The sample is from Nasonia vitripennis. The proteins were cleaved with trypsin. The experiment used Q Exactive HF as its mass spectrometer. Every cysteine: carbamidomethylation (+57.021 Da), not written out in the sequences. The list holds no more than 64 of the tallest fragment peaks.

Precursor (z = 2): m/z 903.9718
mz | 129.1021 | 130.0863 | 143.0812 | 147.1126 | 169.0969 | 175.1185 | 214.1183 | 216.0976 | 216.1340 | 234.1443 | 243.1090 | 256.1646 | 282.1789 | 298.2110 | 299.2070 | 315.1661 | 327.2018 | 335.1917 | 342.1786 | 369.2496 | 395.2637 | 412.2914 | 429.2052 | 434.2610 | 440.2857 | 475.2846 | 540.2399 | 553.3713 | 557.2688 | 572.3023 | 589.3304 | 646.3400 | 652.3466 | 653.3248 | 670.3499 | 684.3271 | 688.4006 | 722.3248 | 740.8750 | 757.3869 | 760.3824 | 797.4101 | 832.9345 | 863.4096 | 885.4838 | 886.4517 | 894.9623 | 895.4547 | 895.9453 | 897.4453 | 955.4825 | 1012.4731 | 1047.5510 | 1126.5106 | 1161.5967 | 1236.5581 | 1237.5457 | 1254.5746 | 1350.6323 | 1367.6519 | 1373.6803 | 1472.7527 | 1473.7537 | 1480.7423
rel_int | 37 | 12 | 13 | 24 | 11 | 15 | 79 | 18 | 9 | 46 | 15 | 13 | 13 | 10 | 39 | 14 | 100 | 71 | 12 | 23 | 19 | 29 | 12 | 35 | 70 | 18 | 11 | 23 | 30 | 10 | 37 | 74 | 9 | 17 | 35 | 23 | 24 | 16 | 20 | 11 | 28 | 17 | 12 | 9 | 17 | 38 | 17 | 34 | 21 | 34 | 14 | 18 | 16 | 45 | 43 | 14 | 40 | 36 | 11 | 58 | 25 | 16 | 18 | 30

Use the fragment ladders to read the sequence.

The precursor appears at m/z 903.9718 with charge 2+; its neutral mass is 1805.929 Da.

Start at 19.018 (water plus a proton) and follow the y series from the C-terminus:
y1 147.1126: +128.0948 = K
y2 234.1443: +87.0317 = S
y3 335.1917: +101.0474 = T
y4 434.2610: +99.0693 = V
y6 646.3400: +212.0790 = possibly D + P
y7 760.3824: +114.0424 = N
y8 897.4453: +137.0629 = H
y9 1012.4731: +115.0278 = D
y10 1126.5106: +114.0375 = N
y11 1254.5746: +128.0640 = Q
y12 1367.6519: +113.0773 = L/I
y13 1480.7423: +113.0904 = L/I
Mass difference, last y ion to MH+: 326.19 = a stretch of undetermined residues

b series, N-terminal end first, starting from the mass of a proton (1.007):
b2 143.0812: +142.0739 = a mass that would fit A + A
b3 214.1183: +71.0371 = A
b4 327.2018: +113.0835 = L/I
b5 440.2857: +113.0839 = L/I
b6 553.3713: +113.0856 = L/I
b 1047.5510: +494.1797 = a stretch of undetermined residues
b 1161.5967: +114.0457 = N
b 1373.6803: +212.0836 = possibly D + P
b 1472.7527: +99.0724 = V
From the end of the b ladder to the whole peptide (MH+, less water): 316.17 = a stretch of undetermined residues

These singly charged ions give only part of the sequence: [142.0739 Da]ALLLQNDHN[212.0836 Da]VTSK. Mass does not tell L from I, so L stands for either.

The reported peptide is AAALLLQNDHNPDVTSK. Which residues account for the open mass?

142.0739 Da is AA, whose residues add up to 142.074.
212.0836 Da is PD, whose residues add up to 212.080.
The peptide's calculated mass is 1805.927 Da.

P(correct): 99%
Peak labels: 327.20 -> b4; 214.12 -> b3; 646.34 -> y6; 335.19 -> y3; 440.29 -> b5; 1367.65 -> y12; 234.14 -> y2; 1126.51 -> y10; 1161.60 -> b11; 1237.55 -> y11-NH3; 299.21 -> a4; 129.10 -> y1-H2O; 1254.57 -> y11; 434.26 -> y4; 895.45 -> precursor-NH3++; 897.45 -> y8; 1480.74 -> y13; 412.29 -> a5; 760.38 -> y7; 1373.68 -> b13; 147.11 -> y1; 369.25 -> int AALL; 684.33 -> y12++; 553.37 -> b6; 740.88 -> y13++; 1012.47 -> y9; 1473.75 -> b14 isotope; 797.41 -> y14++; 894.96 -> precursor-H2O++; 1047.55 -> b10; 1472.75 -> b14; 243.11 -> int QN; 1236.56 -> y11-H2O; 143.08 -> b2; 256.16 -> int AAL; 832.93 -> y15++; 130.09 -> y1-NH3; 1350.63 -> y12-NH3; 298.21 -> int ALL; 572.30 -> b11-H2O++; 216.13 -> y2-H2O